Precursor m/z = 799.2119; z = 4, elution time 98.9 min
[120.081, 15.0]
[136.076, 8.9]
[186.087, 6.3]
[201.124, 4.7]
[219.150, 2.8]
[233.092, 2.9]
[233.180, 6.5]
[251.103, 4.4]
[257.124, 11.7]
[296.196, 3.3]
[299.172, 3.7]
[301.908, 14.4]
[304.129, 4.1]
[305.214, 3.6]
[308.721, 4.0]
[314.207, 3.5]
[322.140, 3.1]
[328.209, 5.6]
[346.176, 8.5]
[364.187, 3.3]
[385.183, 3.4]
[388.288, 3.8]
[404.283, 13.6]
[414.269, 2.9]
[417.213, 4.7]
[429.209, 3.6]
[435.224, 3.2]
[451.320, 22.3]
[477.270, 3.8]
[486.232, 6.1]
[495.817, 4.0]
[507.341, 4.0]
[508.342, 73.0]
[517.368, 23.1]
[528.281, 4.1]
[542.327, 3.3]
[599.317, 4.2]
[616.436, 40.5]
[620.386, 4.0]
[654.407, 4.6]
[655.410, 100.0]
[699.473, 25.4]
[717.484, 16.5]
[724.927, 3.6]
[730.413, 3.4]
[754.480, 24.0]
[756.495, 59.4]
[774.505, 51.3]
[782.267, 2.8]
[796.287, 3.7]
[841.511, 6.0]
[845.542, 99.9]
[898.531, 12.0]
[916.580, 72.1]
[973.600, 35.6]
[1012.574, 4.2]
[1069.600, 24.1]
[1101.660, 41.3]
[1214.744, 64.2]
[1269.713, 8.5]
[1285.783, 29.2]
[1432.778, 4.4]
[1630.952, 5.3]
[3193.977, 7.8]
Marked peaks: 451.320 is y1 +K(tmtpro), 508.342 is y2 +G, 655.410 is y3 +F, 328.209 is y3++, 754.480 is y4 +V, 841.511 is y5 +S, 898.531 is y6 +G, 1012.574 is y7 +N, 1069.600 is y8 +G, 1269.713 is y10 +SI, 1432.778 is y11 +Y, 404.283 is b1 +(tmtpro)-V, 517.368 is b2 +L, 616.436 is b3 +V, 717.484 is b4 +T, 774.505 is b5 +G, 845.542 is b6 +A, 916.580 is b7 +A, 973.600 is b8 +G, 1101.660 is b9 +Q, 1214.744 is b10 +I, 1285.783 is b11 +A, 699.473 is b4-H2O, 756.495 is b5-H2O, 1630.952 is b14-H2O, 186.087 is internal-GQ, 201.124 is internal-VT, 233.092 is internal-YS-H2O, 251.103 is internal-YS, 257.124 is internal-AGQ, 296.196 is internal-LVT-H2O, 299.172 is internal-GQI, 304.129 is internal-AYS-H2O, 314.207 is internal-LVT, 322.140 is internal-AYS, 346.176 is internal-YSL-H2O, 364.187 is internal-YSL, 435.224 is internal-IAYS, 477.270 is internal-YSLL, 120.081 is imm(F), 136.076 is imm(Y), 305.214 is intact tag
Top candidate: (tmtpro)-VLVTGAAGQIAYSLLYSIGNGSVFGK(tmtpro)
Confidence: 99%
Backbone bonds with an ion: 21 of 25 | Residues whose order the peaks leave open: Y12-L15, S17-I18

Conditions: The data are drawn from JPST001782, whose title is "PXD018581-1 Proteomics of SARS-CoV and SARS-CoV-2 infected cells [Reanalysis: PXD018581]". Samples were multiplexed with TMT labelling, so each run holds several conditions. Recorded for this sample: organism: Homo sapiens; strain: H1299; material: cells. Protein digestion was performed with trypsin. These spectra were measured on Q Exactive HF-X.